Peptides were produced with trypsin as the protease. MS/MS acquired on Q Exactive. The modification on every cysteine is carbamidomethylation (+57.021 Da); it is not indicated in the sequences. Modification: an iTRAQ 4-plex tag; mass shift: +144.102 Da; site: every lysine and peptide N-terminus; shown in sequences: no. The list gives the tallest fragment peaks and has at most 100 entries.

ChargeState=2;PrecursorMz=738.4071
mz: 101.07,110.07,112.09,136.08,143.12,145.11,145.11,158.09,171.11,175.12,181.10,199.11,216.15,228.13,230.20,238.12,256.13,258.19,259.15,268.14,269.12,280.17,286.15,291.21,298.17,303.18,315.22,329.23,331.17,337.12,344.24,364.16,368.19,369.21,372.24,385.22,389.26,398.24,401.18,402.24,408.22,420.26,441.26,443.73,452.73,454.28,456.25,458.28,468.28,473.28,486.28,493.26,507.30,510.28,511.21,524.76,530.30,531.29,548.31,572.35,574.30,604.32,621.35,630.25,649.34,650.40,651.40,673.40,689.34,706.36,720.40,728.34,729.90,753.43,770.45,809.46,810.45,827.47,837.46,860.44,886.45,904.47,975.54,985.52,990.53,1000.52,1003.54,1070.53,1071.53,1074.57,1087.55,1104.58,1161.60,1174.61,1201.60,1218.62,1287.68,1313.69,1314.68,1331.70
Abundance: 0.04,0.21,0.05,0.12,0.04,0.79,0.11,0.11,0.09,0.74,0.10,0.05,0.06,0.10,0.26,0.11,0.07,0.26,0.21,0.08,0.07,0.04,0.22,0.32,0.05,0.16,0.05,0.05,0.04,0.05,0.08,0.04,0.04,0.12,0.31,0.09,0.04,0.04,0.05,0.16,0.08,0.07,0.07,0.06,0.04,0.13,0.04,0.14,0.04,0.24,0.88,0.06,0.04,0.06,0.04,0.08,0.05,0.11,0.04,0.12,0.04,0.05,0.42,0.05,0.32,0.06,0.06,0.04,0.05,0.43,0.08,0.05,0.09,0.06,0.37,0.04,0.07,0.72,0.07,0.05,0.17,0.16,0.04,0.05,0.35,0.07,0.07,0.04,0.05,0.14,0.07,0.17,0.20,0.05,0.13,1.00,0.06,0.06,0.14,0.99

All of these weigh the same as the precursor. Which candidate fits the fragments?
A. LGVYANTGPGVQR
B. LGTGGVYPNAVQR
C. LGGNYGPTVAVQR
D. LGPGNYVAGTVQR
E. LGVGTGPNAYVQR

LGGNYGPTVAVQR, listed as C.

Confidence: very high, 99%
Peak annotations: 1218.62 y12; 486.28 b4; 145.11 intact tag; 175.12 y1; 827.47 y8; 706.36 b6; 621.35 a5; 770.45 y7; 990.53 y9; 649.34 b5; 372.24 b3; 258.19 b1; 230.20 a1; 473.28 y4; 286.15 y2-NH3; 1161.60 y11; 1104.58 y10; 886.45 b8-H2O; 402.24 y3; 904.47 b8; 303.18 y2; 458.28 a4; 1074.57 b10; 1201.60 y12-NH3; 572.35 y5; 369.21 internal PTVA; 136.08 imm. Y; 238.12 internal GPT-H2O; 158.09 y1-NH3; 228.13 internal VQ; 181.10 internal PT-H2O; 171.11 internal VA; 385.22 y3-NH3; 729.90 precursor-NH3^2; 344.24 a3; 810.45 y8-NH3; 1087.55 y10-NH3; 256.13 internal GPT; 1003.54 b9; 753.43 y7-NH3; 689.34 b6-NH3; 199.11 internal PT; 298.17 internal PTV; 985.52 b9-H2O; 315.22 b2; 112.09 imm. R-NH3; 280.17 internal PTV-H2O; 468.28 internal PTVAV; 143.12 internal VA-CO; 975.54 a9; 101.07 imm. Q; 398.24 internal VAVQ; 673.40 y6; 456.25 y4-NH3; 809.46 y8-H2O